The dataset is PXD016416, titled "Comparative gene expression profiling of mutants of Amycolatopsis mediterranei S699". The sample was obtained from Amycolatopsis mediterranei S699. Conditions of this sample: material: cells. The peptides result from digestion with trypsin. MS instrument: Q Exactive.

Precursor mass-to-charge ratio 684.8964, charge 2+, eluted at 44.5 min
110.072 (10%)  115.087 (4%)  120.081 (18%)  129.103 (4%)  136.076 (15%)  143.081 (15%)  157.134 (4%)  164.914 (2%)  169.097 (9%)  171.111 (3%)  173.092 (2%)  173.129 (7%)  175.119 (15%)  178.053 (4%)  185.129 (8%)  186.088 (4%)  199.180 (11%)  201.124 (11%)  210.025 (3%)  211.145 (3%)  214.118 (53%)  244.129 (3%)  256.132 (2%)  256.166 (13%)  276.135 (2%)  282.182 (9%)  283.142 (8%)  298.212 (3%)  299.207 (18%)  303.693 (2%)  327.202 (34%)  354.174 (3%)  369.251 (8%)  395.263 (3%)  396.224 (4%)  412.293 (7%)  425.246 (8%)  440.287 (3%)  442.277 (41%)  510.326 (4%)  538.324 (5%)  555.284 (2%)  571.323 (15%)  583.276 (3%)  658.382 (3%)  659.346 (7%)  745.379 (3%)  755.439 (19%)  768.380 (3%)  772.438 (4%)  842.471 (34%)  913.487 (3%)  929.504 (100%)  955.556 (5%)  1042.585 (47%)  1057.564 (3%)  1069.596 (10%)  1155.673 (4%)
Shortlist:
- AAALLSSALEPAVR	0.99
Theoretical neutral mass: 1367.7773 Da | Bond coverage: 9 of 13 | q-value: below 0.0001 | Protein match: HicB family protein (RAM_32340, A0A9R0P249) | Location: 28-41 | Protein's organism: Amycolatopsis mediterranei | Observed mass: 1367.778 Da | Residues whose order the peaks leave open: A8-L9, P11-V13
Fragment assignments:
a2 115.087
b2 143.081
int(AL-CO) 157.134
int(PA) 169.097
int(AV) 171.111
int(LS-CO) 173.129
y1 175.119
int(AL) 185.129
int(LS) 201.124
b3 214.118
int(AAL) 256.166
int(ALL) 298.212
a4 299.207
b4 327.202
int(AALL) 369.251
a5 412.293
y4-NH3 425.246
b5 440.287
y4 442.277
y5 571.323
y7 755.439
y8 842.471
y9 929.504
y10 1042.585
y11 1155.673